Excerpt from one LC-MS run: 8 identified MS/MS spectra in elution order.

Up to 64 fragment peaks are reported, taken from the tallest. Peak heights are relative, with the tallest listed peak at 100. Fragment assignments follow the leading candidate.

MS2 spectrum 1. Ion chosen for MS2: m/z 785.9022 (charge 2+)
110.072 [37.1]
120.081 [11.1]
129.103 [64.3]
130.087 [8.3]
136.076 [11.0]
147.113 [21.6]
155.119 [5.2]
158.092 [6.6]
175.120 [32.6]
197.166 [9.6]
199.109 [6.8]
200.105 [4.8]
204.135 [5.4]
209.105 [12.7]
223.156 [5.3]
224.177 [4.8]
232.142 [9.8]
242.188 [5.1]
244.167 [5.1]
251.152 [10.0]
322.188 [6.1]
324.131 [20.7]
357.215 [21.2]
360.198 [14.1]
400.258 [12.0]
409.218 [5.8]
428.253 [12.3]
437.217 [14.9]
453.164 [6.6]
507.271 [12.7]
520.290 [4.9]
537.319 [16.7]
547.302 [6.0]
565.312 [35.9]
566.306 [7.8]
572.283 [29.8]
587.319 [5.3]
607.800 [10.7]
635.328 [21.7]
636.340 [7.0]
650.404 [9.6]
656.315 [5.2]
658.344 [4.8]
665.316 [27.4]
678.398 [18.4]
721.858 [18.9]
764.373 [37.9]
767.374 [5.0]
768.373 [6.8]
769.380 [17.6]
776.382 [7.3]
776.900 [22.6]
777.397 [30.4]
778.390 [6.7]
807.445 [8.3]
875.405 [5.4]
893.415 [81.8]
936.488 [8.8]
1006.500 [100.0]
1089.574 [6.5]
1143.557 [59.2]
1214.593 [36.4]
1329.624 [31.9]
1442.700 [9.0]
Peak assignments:
y9: 1006.500
y8: 893.415
y10: 1143.557
y7: 764.373
H immonium: 110.072
y11: 1214.593
b5: 565.312
y1: 175.120
y12: 1329.624
precursor-NH3^2: 777.397
y10^2: 572.283
y12^2: 665.316
precursor-H2O^2: 776.900
y6: 635.328
b3: 357.215
int(DAH): 324.131
y13^2: 721.858
b6: 678.398
a5: 537.319
int(LDAH): 437.217
y4: 360.198
int(AH): 209.105
y5: 507.271
b4: 428.253
a4: 400.258
F immonium: 120.081
y11^2: 607.800
int(HL): 251.152
y2: 232.142
a6: 650.404
y13: 1442.700
b8: 936.488
b7: 807.445
y1-NH3: 158.092
int(AHL): 322.188
b5-H2O: 547.302
y8-H2O: 875.405
int(HL-CO): 223.156
y12-H2O^2: 656.315
b2: 242.188
b2-H2O: 224.177
Putative peptide: KLDAHLEEQFGAGR (confidence 99%)
Modified residues: none
Calculated monoisotopic mass: 1569.7900 Da
Order not shown by the fragments: G11-A12

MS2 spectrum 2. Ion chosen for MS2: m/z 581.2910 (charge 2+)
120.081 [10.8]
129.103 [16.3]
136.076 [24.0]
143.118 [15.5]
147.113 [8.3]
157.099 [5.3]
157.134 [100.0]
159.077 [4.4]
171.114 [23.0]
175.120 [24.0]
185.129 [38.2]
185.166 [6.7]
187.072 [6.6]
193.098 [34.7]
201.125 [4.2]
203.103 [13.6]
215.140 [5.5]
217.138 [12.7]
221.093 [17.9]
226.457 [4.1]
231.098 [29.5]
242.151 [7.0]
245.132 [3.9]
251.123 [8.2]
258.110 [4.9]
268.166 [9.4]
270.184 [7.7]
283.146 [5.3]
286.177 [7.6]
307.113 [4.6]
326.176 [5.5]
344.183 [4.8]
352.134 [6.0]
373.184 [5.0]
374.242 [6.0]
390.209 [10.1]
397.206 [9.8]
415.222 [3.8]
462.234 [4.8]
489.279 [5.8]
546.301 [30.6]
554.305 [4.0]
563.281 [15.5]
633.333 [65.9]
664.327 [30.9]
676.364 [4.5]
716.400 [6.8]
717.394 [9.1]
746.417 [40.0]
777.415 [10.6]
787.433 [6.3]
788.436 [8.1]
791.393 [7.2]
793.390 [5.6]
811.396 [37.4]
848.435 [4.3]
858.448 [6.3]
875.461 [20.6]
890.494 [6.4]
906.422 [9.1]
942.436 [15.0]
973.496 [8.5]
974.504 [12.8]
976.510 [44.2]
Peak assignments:
y1: 175.120
a2: 129.103
y8: 906.422
y7: 791.393
b2: 157.099
Putative peptide: GVVDSAIDTER (confidence 90%)
Modified residues: none
Calculated monoisotopic mass: 1160.5673 Da
Order not shown by the fragments: G1-V2, S5-E10
Likely interfering peptide: GYMFTTSAER [z=2] - b2 221.093, b3 352.134, y4 462.234, y5 563.281, y6 664.327, y7 811.396, y8 942.436

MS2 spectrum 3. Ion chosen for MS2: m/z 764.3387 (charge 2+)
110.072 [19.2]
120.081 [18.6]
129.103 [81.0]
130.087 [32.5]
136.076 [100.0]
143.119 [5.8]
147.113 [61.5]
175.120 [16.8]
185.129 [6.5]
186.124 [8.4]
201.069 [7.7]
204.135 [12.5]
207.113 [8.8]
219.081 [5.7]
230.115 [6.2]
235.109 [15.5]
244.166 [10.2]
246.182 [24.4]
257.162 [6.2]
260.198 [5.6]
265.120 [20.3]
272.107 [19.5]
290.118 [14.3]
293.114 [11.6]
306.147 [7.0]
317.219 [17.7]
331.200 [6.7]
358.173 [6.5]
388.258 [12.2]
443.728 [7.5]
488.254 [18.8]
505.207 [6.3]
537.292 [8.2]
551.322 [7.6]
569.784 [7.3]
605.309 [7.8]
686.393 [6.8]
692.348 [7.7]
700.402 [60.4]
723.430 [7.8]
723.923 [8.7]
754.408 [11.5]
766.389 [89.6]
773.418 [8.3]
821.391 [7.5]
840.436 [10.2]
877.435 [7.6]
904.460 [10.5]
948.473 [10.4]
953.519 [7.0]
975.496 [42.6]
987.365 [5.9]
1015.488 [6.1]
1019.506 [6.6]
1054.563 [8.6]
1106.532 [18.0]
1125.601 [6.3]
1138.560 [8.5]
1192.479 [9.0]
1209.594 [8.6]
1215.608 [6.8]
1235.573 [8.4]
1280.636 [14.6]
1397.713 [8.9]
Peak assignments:
Y immonium: 136.076
y1-H2O: 129.103
y1: 147.113
y1-NH3: 130.087
a2: 265.120
y10: 1106.532
b2: 293.114
y11: 1235.573
y6: 692.348
y7: 821.391
y2: 260.198
Putative peptide: YEEGDIESSEELK (confidence 99%)
Modified residues: none
Calculated monoisotopic mass: 1526.6624 Da
Order not shown by the fragments: Y1-E2, G4-I6, S8-E11
Likely interfering peptide: KGAGSATLSMAYAAVK [z=2] - b2 186.124, y2 246.182, b3 257.162, y3 317.219, y4 388.258, y5 551.322, b9 773.418, y8 840.436, b10 904.460, y9 953.519, b11 975.496, y10 1054.563, y11 1125.601, b12 1138.560, b13 1209.594, b14 1280.636, y15 1397.713

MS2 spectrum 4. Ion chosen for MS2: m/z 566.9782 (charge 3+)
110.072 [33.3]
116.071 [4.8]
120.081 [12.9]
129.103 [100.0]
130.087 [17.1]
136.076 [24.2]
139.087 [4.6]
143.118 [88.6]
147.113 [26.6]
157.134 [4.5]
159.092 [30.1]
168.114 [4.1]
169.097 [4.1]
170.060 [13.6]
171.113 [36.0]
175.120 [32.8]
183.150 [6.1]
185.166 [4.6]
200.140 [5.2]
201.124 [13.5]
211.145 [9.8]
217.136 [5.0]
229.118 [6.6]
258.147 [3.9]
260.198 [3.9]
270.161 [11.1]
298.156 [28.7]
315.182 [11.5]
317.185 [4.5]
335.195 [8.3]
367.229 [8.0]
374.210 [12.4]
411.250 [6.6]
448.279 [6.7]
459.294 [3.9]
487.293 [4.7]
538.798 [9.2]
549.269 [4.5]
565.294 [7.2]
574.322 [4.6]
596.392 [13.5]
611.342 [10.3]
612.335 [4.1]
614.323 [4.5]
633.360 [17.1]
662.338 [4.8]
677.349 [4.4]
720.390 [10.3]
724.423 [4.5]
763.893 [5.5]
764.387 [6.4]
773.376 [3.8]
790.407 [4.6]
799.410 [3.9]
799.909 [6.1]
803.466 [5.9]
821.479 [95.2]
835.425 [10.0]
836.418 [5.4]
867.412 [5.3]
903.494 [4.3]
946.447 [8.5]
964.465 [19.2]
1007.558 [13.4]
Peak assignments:
y1-H2O: 129.103
H immonium: 110.072
y1: 147.113
y1-NH3: 130.087
b6: 596.392
F immonium: 120.081
b10^2: 538.798
b7^2: 367.229
y7: 867.412
b11^2: 612.335
y2: 260.198
Putative peptide: RIVGVAHVEDFESIK (confidence 90%)
Modified residues: none
Calculated monoisotopic mass: 1697.9101 Da
Order not shown by the fragments: R1-A6, E9-D10, E12-S13

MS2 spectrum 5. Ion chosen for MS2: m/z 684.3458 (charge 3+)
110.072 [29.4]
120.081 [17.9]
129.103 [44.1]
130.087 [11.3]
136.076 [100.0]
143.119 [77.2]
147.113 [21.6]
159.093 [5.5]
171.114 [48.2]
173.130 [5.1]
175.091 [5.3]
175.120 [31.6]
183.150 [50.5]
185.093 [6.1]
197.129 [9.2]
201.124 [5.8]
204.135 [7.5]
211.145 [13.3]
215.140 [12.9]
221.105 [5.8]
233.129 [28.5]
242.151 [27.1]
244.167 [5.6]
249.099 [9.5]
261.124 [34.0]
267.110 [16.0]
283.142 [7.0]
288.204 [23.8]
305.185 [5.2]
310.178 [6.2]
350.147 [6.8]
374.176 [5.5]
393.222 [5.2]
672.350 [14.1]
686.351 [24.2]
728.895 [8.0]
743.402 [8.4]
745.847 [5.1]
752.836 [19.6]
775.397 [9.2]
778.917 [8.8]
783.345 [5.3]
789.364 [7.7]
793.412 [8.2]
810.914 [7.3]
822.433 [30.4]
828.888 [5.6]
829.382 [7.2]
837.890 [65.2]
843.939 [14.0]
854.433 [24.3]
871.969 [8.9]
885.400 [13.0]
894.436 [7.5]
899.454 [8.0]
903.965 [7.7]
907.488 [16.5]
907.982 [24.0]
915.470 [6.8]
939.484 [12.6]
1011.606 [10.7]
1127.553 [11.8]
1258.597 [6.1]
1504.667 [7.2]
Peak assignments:
y1: 175.120
H immonium: 110.072
y2: 288.204
F immonium: 120.081
b2: 267.110
y9: 1127.553
b2-H2O: 249.099
y7: 915.470
b3-H2O: 350.147
Putative peptide: EHTVIESKPDHFLDDLR (confidence 90%)
Modified residues: none
Calculated monoisotopic mass: 2050.0120 Da
Order not shown by the fragments: E1-H2, T3-K8, P9-D10, H11-D15

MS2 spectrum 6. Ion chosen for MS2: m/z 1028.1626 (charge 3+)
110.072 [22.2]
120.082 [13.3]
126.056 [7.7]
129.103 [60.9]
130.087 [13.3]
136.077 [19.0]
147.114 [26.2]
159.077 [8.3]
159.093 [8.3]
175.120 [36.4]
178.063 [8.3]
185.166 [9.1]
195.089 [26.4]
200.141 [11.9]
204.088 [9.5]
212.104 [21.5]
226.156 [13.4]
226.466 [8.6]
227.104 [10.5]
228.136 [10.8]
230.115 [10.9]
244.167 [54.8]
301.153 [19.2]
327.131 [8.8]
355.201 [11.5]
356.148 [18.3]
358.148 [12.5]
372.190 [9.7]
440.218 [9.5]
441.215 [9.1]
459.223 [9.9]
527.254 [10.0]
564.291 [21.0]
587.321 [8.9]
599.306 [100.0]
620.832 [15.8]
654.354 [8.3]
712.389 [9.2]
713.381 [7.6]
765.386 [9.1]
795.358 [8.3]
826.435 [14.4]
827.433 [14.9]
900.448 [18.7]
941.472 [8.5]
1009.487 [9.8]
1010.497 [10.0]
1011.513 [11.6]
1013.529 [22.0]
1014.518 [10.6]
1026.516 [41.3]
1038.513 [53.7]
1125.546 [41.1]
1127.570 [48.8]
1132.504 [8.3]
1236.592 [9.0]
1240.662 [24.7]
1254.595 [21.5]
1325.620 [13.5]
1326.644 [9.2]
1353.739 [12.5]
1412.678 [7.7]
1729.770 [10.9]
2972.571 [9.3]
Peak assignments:
y5: 599.306
y1-H2O: 129.103
y2: 244.167
y9: 1038.513
b12: 1127.570
y10: 1125.546
y1: 147.114
b13: 1240.662
b11: 1013.529
b3-H2O: 212.104
y11: 1254.595
b12^2: 564.291
b4: 301.153
b10: 900.448
int(PEE): 356.148
b13^2: 620.832
y7 13C: 827.433
y7: 826.435
y12: 1325.620
y2-H2O: 226.156
y1-NH3: 130.087
b14: 1353.739
int(IN-CO): 200.141
y3-H2O: 355.201
y16: 1729.770
b3: 230.115
int(IN): 228.136
int(PE): 227.104
b6: 459.223
b5: 372.190
int(PDNL): 440.218
y6: 712.389
b6-H2O: 441.215
y11-H2O: 1236.592
b7: 587.321
int(PDN): 327.131
y8: 941.472
b2: 159.077
int(PSEINI): 654.354
y13: 1412.678
Putative peptide: ASAAASKPSEINIISDDSAESPDNLPEEPK (confidence 99%)
Modified residues: none
Calculated monoisotopic mass: 3081.4626 Da
Order not shown by the fragments: A1-S2, P8-E10, S15-D17, P26-E28

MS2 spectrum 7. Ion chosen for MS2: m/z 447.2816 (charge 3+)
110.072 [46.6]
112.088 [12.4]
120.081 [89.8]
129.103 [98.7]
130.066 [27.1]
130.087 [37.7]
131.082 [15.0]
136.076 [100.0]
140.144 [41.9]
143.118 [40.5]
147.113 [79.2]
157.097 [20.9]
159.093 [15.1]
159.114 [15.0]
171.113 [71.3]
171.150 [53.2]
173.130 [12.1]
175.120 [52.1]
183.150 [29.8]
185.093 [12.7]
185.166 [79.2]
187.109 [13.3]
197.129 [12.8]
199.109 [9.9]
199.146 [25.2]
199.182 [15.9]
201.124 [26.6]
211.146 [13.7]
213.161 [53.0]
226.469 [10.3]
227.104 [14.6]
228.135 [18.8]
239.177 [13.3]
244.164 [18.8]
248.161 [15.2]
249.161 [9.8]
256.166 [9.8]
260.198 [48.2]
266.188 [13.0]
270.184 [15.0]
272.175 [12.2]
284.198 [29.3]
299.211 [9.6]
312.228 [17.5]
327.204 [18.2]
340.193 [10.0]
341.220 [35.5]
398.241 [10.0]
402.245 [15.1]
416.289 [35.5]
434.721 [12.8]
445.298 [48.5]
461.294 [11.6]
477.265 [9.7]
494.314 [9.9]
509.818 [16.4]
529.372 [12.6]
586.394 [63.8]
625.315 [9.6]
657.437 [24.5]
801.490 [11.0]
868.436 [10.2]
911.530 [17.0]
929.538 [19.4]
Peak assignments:
y1-H2O: 129.103
a2: 185.166
y1: 147.113
y6: 586.394
b2: 213.161
y2: 260.198
y1-NH3: 130.087
y4: 416.289
y7: 657.437
y11: 929.538
int(VGA): 228.135
int(VVGA): 327.204
b3: 312.228
y11-H2O: 911.530
int(LGV): 270.184
y5: 529.372
y9: 801.490
int(VVG): 256.166
Putative peptide: IVVVGAGSAGLGVLK (confidence 99%)
Modified residues: none
Calculated monoisotopic mass: 1338.8235 Da
Order not shown by the fragments: I1-V2, G5-A6, G7-S8, G12-V13

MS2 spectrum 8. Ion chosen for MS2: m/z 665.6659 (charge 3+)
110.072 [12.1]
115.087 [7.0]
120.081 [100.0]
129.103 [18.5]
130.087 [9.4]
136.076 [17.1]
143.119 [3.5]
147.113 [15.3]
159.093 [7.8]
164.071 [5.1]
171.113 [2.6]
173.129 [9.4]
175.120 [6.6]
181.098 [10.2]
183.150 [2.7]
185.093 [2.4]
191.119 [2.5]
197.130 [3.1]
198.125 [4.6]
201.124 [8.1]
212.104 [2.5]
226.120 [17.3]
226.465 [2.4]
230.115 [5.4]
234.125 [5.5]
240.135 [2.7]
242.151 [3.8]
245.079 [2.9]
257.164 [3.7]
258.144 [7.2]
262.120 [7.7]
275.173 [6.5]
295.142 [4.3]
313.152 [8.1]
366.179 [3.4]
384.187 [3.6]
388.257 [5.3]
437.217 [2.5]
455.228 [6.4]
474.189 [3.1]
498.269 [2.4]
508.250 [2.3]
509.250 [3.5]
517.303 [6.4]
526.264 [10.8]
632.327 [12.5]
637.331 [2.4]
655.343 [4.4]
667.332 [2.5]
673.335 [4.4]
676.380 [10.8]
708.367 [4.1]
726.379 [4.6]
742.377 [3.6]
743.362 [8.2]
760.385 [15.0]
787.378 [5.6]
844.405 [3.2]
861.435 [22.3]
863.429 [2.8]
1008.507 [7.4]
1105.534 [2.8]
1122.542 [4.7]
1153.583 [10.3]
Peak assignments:
F immonium: 120.081
y7: 861.435
y1-H2O: 129.103
int(PQ): 226.120
y1: 147.113
y6: 760.385
y5: 632.327
int(PQSAAA): 526.264
a2: 173.129
y1-NH3: 130.087
y6-NH3: 743.362
b2: 201.124
int(SPQ): 313.152
int(FN): 262.120
y8: 1008.507
y2-NH3: 258.144
y2: 275.173
y4: 517.303
int(PQSAA): 455.228
int(FN-CO): 234.125
int(TQ): 230.115
y3: 388.257
y9: 1122.542
b8: 726.379
int(PQ-CO): 198.125
b7: 655.343
int(SPQ-H2O): 295.142
b8-H2O: 708.367
int(LQ): 242.151
y2-H2O: 257.164
y6-H2O: 742.377
int(PQSA): 384.187
y7-NH3: 844.405
int(DE): 245.079
int(TQ-H2O): 212.104
b7-H2O: 637.331
int(SP): 185.093
Putative peptide: LSPQSAAAFNFTQDELQK (confidence 99%)
Modified residues: none
Calculated monoisotopic mass: 1993.9745 Da
Order not shown by the fragments: L1-S2, P3-A7

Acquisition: Proteolysis: trypsin. Note that fragmentation was by HCD.